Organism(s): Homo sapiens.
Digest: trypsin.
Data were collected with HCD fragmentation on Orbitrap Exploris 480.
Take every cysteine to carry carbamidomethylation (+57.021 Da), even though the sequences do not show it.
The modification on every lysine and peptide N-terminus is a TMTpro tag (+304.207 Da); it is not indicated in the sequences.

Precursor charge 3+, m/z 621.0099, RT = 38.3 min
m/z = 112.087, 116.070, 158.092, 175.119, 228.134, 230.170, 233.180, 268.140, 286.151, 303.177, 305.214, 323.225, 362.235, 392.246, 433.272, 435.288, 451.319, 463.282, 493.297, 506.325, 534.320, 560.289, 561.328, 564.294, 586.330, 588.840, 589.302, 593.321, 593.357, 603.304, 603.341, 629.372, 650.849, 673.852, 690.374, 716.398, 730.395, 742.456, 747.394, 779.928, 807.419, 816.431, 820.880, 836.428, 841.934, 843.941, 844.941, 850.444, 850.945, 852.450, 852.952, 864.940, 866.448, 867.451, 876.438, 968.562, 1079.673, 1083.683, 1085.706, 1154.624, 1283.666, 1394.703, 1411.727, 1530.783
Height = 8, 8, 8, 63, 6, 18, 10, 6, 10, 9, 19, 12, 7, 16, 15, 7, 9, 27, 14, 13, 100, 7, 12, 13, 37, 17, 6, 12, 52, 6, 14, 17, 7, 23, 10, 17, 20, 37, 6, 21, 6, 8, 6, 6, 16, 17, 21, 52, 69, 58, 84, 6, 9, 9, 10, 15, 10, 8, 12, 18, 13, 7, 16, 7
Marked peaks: y1+ +R 175.12, y2+ +Q 303.18, y5+ +NLV 629.37, y6+ +L 742.46, y8++ +SR 493.30, y10++ +GE 586.33, y11++ +E 650.85, b1+ +Q 433.27, b2+ +Q 561.33, b3+ +E 690.37, b4+ +G 747.39, b5+ +E 876.44, b7++ +SR 560.29, b9++ +LN 673.85, b10++ +L 730.40, b11++ +V 779.93, y1-NH3+ 158.09, y2-NH3+ 286.15, y8-NH3+ 968.56, y10-NH3+ 1154.62, y11-NH3+ 1283.67, y12-NH3+ 1411.73, R-NH3 immonium 112.09, whole tag 305.21
Ranked matches:
- QQEGESRLNLVQR | high, 99%
Modifications: only the fixed ones | Molecular formula: C71[13C]7H134N24[15N]2O26 | Theoretical neutral mass: 1860.0138 Da | Cleavages seen: 11 of 12 | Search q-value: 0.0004 | Precursor neutral mass: 1860.008 Da